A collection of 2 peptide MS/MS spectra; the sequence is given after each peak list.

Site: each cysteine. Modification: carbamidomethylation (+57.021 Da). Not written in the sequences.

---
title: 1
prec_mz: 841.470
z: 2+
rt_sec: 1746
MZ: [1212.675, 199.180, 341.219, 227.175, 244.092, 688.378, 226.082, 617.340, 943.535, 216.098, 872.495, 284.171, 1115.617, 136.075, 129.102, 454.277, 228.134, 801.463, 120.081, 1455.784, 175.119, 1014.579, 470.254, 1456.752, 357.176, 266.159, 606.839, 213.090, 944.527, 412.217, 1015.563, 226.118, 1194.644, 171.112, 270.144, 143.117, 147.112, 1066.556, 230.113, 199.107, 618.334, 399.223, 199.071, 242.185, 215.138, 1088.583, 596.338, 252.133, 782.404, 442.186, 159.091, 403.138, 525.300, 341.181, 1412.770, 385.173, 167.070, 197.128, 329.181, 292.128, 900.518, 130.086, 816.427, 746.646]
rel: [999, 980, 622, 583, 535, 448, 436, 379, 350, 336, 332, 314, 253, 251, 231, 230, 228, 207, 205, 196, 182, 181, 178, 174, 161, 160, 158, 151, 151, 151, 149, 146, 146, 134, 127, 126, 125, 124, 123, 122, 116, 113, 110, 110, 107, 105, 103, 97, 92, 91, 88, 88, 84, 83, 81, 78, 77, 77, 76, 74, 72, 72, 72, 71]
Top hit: IINEPTAAAIAYGLHK (confidence 0.99)
Monoisotopic mass: 1680.9199 Da
Protein: Heat shock 70 kDa protein (P11144)
Residues: 184-199
Marked peaks: 129.102 (y1-18) | 130.086 (y1-17) | 136.075 (immonium Y) | 143.117 (internal GL-28) | 147.112 (y1) | 171.112 (internal GL) | 199.107 (internal PT) | 199.180 (a2) | 216.098 (internal NE-28) | 226.082 (internal NE-18) | 227.175 (b2) | 228.134 (internal IN) | 244.092 (internal NE) | 252.133 (internal PTA-18) | 266.159 (y2-18) | 270.144 (internal PTA) | 284.171 (y2) | 292.128 (internal AYG) | 341.181 (internal PTAA) | 341.219 (b3) | 357.176 (internal INE) | 412.217 (internal PTAAA) | 454.277 (y4) | 470.254 (b4) | 525.300 (internal PTAAAI) | 606.839 (y12^2+) | 617.340 (y5) | 688.378 (y6) | 801.463 (y7) | 872.495 (y8) | 943.535 (y9) | 1014.579 (y10) | 1115.617 (y11) | 1212.675 (y12)

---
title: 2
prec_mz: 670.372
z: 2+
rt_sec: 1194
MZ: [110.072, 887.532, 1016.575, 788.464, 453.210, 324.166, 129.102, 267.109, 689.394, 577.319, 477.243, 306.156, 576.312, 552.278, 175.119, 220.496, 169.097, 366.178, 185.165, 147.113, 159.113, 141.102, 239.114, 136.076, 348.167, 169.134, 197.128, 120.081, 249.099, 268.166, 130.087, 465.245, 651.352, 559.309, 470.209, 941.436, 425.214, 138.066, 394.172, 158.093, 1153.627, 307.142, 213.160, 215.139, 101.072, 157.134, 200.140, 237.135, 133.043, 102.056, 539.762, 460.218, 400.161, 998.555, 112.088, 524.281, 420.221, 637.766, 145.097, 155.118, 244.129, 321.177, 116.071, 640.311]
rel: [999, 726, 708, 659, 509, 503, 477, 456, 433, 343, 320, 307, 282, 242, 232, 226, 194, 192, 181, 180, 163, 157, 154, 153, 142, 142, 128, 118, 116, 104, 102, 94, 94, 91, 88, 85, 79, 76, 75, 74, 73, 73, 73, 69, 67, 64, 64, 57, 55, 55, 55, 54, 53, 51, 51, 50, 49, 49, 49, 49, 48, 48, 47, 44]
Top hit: SVHEVVLVGGSTR (confidence 0.99)
Monoisotopic mass: 1338.7256 Da
Protein: Heat shock 70 kDa protein (P11144)
Residues: 343-355
Marked peaks: 102.056 (immonium E) | 110.072 (immonium H) | 112.088 (immonium R-17) | 158.093 (y1-17) | 159.113 (a2) | 169.097 (b2-18) | 175.119 (y1) | 185.165 (internal VL-28) | 213.160 (internal VL) | 237.135 (internal VH) | 239.114 (internal HE-28) | 249.099 (internal HE-18) | 267.109 (internal HE) | 306.156 (b3-18) | 324.166 (b3) | 348.167 (internal VHE-18) | 366.178 (internal VHE) | 420.221 (y4) | 425.214 (a4) | 453.210 (b4) | 460.218 (y5-17) | 465.245 (internal VHEV) | 477.243 (y5) | 524.281 (a5) | 552.278 (b5) | 576.312 (y6) | 577.319 (y11^2+) | 651.352 (b6) | 689.394 (y7) | 788.464 (y8) | 887.532 (y9) | 1016.575 (y10) | 1153.627 (y11)

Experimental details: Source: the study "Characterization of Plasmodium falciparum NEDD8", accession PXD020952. In terms of species, the sample is from Plasmodium falciparum D10. Sample conditions: strain: D10; material: asexual erythrocytic stage parasites (saponin-isolated); treatment: anti-HA immunoprecipitation; medium: RPMI1640-albumax in human erythrocytes; time: asynchronous culture; extract: anti-HA immunoprecipitate, in-gel trypsin digest. The enzyme used for digestion was trypsin. MS instrument: Q Exactive HF | fragmentation: HCD.